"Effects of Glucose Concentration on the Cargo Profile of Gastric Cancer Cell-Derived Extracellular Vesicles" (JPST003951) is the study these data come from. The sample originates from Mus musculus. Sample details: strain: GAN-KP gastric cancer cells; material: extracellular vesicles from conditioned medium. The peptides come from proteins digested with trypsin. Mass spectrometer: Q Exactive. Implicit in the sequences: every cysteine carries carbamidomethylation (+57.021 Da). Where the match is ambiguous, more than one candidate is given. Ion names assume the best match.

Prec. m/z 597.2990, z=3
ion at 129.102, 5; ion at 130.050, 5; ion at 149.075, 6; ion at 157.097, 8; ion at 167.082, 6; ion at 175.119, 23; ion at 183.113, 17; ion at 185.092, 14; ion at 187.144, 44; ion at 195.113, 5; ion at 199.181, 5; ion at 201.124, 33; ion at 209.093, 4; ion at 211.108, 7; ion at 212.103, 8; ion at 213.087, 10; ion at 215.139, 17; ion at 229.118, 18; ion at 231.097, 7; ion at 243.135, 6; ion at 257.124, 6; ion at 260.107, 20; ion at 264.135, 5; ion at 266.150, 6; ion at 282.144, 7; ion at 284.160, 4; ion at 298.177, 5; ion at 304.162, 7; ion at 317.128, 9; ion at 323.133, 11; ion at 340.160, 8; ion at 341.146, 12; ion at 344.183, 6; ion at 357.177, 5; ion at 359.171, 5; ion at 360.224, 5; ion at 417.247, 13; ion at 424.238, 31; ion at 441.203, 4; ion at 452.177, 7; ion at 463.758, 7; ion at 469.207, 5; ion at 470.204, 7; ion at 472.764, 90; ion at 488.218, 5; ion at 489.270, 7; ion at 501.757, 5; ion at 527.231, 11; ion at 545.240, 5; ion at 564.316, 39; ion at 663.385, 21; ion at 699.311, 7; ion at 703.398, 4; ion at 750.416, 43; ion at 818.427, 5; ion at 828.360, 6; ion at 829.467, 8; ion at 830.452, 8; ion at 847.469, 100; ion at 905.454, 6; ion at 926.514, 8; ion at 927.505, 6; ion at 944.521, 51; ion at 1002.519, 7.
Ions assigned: y1 175.119; y2 304.162; y3 417.247; y4 564.316; y5 663.385; y6 750.416; y7 847.469; y7(2+) 424.238; y8 944.521; y8(2+) 472.764; b2 229.118; b4 488.218; b5 545.240; y8-18 926.514; y8-18(2+) 463.758; b2-18 211.108; b4-18 470.204; b5-18 527.231; b7-18 699.311; b8-18 828.360; a2 201.124; int(PS-28) 157.097; int(PS-18) 167.082; int(PS) 185.092; int(PP) 195.113; int(TE-18) 213.087; int(LE-28) 215.139; int(TE) 231.097; int(LE) 243.135; int(QGA) 257.124; int(MQ) 260.107; int(PPS-18) 264.135; int(PSV-18) 266.150; int(PPS) 282.144; int(PSV) 284.160; int(MQG) 317.128; int(VFLE) 489.270
Sequence: EVMQGATEPPSVFLER
Confidence in the match: 0.99
Not ruled out: none found
Modified residues: none; Molecular formula: C78H124N20O26S; Calculated monoisotopic mass: 1788.8716 Da; Error: +2.0 ppm; Backbone bonds with an ion: 11 of 15; Protein match: LOC72520 protein (LOC72520, Q811J2); Neutral mass: 1788.875 Da; Order not shown by the fragments: E1-V2, M3-Q4, A6-E8